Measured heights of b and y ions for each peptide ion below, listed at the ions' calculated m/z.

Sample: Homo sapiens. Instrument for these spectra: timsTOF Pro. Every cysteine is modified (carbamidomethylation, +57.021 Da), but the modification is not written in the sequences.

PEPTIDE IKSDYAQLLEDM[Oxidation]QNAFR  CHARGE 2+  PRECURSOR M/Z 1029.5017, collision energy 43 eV
678.346 <1000>[b6]  1139.515 <958>[y9]
444.245 <873>[b4]  607.309 <690>[b5]
1032.572 <578>[b9]  635.326 <437>[y5]
806.404 <338>[b7]

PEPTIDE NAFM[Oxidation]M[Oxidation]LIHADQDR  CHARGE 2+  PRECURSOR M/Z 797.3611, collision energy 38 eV
741.327 <1000>[y6]  627.227 <603>[b5]
604.269 <546>[y5]  740.311 <528>[b6]
967.496 <484>[y8]  480.191 <410>[b4]
533.231 <397>[y4]  1176.518 <379>[b10]
418.204 <348>[y3]  333.156 <323>[b3]
854.411 <323>[y7]  853.395 <298>[b7]
1114.531 <155>[y9]  1061.491 <137>[b9]
1261.566 <62>[y10]

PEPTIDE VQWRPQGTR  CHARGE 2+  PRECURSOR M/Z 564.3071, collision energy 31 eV
558.299 <1000>[y5]  228.134 <687>[b2]
795.426 <548>[b6]  414.214 <496>[b3]
570.315 <443>[b4]  333.188 <435>[y3]
461.247 <330>[y4]  714.401 <278>[y6]
953.495 <209>[b8]  852.448 <87>[b7]

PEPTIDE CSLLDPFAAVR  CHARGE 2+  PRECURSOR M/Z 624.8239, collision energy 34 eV
660.383 <1000>[y6]  361.154 <546>[b3]
775.410 <438>[y7]  888.494 <392>[y8]
248.070 <367>[b2]  345.224 <288>[y3]
589.265 <283>[b5]  274.187 <242>[y2]
975.460 <242>[b9]  563.330 <221>[y5]
1001.578 <175>[y9]  416.262 <158>[y4]
1088.610 <158>[y10]  1074.529 <142>[b10]
833.386 <129>[b7]  474.238 <96>[b4]

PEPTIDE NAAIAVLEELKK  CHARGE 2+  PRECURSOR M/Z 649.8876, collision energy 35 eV
257.124 <1000>[b3]  929.567 <660>[y8]
858.529 <509>[y7]  759.461 <392>[y6]
1042.651 <360>[y9]  186.087 <297>[b2]
646.377 <279>[y5]  1113.688 <218>[y10]
370.208 <215>[b4]  275.208 <209>[y2]
441.246 <183>[b5]  517.334 <151>[y4]
911.483 <140>[b9]  540.314 <131>[b6]
388.292 <102>[y3]  1184.725 <73>[y11]
653.398 <70>[b7]

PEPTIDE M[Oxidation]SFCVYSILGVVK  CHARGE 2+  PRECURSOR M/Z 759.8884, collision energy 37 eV
715.471 <1000>[y7]  878.535 <815>[y8]
977.603 <685>[y9]  1137.634 <542>[y10]
402.271 <521>[y4]  382.143 <515>[b3]
235.075 <500>[b2]  515.355 <336>[y5]
246.181 <285>[y2]  542.174 <276>[b4]
628.439 <245>[y6]  891.338 <170>[b7]
345.250 <121>[y3]  1284.702 <118>[y11]
804.305 <109>[b6]  641.242 <100>[b5]
1371.734 <39>[y12]  1273.596 <33>[b11]

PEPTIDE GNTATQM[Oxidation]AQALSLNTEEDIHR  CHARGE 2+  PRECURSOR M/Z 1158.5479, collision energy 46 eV
669.331 <1000>[y5]  573.263 <543>[b6]
791.335 <505>[b8]  1213.581 <359>[y10]
540.289 <281>[y4]  990.431 <281>[b10]
919.394 <214>[b9]  1013.465 <214>[y8]
1103.515 <214>[b11]  1126.549 <214>[y9]
899.422 <97>[y7]

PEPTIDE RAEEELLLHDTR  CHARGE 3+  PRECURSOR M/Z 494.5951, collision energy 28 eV
641.337 <1000>[y5]  615.273 <982>[b5]
728.357 <767>[b6]  528.253 <712>[y4]
391.194 <705>[y3]  276.167 <690>[y2]
841.441 <668>[b7]  486.231 <537>[b4]
264.630 <500>[y4++]  357.188 <391>[b3]
321.172 <369>[y5++]  754.421 <318>[y6]
546.296 <266>[b9++]  954.525 <259>[b8]
867.505 <248>[y7]  663.338 <219>[y11++]
421.224 <175>[b7++]  377.714 <164>[y6++]
603.809 <139>[b10++]  1254.632 <88>[y10]
1125.590 <40>[y9]  996.547 <36>[y8]

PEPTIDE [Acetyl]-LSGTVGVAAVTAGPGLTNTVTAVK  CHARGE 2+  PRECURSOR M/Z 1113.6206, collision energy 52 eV
656.361 <1000>[b7]  727.398 <892>[b8]
500.271 <868>[b5]  418.266 <802>[y4]
798.436 <796>[b9]  401.203 <635>[b4]
833.473 <503>[y8]  1228.690 <407>[y13]
1329.737 <359>[y14]  998.552 <329>[b11]
517.334 <311>[y5]  317.218 <299>[y3]
557.293 <293>[b6]  897.504 <275>[b10]
1126.610 <251>[b13]  1069.589 <228>[b12]
732.425 <192>[y7]  1100.631 <192>[y11]
1428.806 <168>[y15]  1157.652 <150>[y12]
946.557 <60>[y9]  1570.880 <60>[y17]

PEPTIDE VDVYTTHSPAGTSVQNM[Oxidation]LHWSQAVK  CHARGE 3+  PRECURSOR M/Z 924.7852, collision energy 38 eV
886.941 <1000>[y16++]  829.394 <916>[b16++]
532.309 <664>[y5]  708.344 <613>[b14++]
317.218 <605>[y3]  1228.569 <605>[b22++]
728.872 <597>[y12++]  578.282 <563>[b5]
1071.510 <563>[b10]  558.287 <555>[y9++]
1148.561 <546>[y21++]  1047.513 <538>[y19++]
246.181 <529>[y2]  314.171 <504>[b3]
935.467 <504>[y17++]  477.234 <496>[b4]
1098.037 <462>[y20++]  855.447 <437>[y7]
1027.984 <420>[b19++]  679.330 <378>[b6]
903.421 <361>[b8]  1357.668 <353>[y11]
968.531 <319>[y8]  1279.626 <294>[y23++]
772.373 <286>[b15++]  978.983 <193>[y18++]
718.388 <177>[y6]  1229.580 <126>[b12]
816.389 <84>[b7]

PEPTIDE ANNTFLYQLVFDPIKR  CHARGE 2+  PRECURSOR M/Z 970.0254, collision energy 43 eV
775.446 <1000>[y6]  513.351 <969>[y4]
401.178 <760>[b4]  628.378 <635>[y5]
548.246 <531>[b5]  952.452 <500>[b8]
1115.657 <479>[y9]  987.599 <438>[y8]
1065.536 <417>[b9]  661.330 <406>[b6]
824.394 <385>[b7]  300.130 <312>[b3]
874.515 <250>[y7]  1278.720 <115>[y10]

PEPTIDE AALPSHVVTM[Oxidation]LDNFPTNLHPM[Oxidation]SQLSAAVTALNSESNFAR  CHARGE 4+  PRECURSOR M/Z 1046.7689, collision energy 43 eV
683.345 <1000>[b13++]  1038.023 <646>[b19++]
462.712 <624>[y8++]  554.773 <624>[y10++]
723.342 <617>[y6]  362.175 <560>[y6++]
594.299 <546>[y5]  924.417 <525>[y8]
577.309 <447>[b6]  654.831 <447>[y12++]
507.267 <440>[y4]  756.879 <440>[b14++]
1037.501 <418>[y9]  1367.670 <418>[b25++]
440.250 <362>[b5]  775.446 <362>[b8]
1203.583 <354>[b22++]  1308.654 <354>[y12]
1365.683 <347>[b13]  393.224 <333>[y3]
1108.538 <319>[y10]  1324.154 <319>[b24++]
1438.707 <319>[b27++]  605.297 <312>[y11++]
810.374 <291>[y7]  1403.189 <277>[b26++]
676.378 <262>[b7]  876.494 <262>[b9]
1488.241 <262>[b28++]  1512.752 <255>[b14]
1209.586 <234>[y11]  933.471 <192>[y18++]
1336.658 <184>[y25++]  1023.529 <170>[b10]
626.324 <85>[b12++]  1267.612 <71>[b23++]
1538.765 <71>[b29++]

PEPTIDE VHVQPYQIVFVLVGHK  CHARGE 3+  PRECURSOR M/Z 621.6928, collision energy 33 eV
553.346 <1000>[y5]  652.414 <862>[y6]
284.172 <625>[y2]  464.262 <575>[b4]
483.264 <575>[b8++]  341.193 <562>[y3]
724.378 <562>[b6]  965.520 <550>[b8]
655.866 <488>[b11++]  561.314 <475>[b5]
336.203 <413>[b3]  898.551 <300>[y8]
852.436 <262>[b7]  606.332 <250>[b10++]
1011.635 <250>[y9]  440.262 <200>[y4]
799.482 <150>[y7]  400.245 <125>[y7++]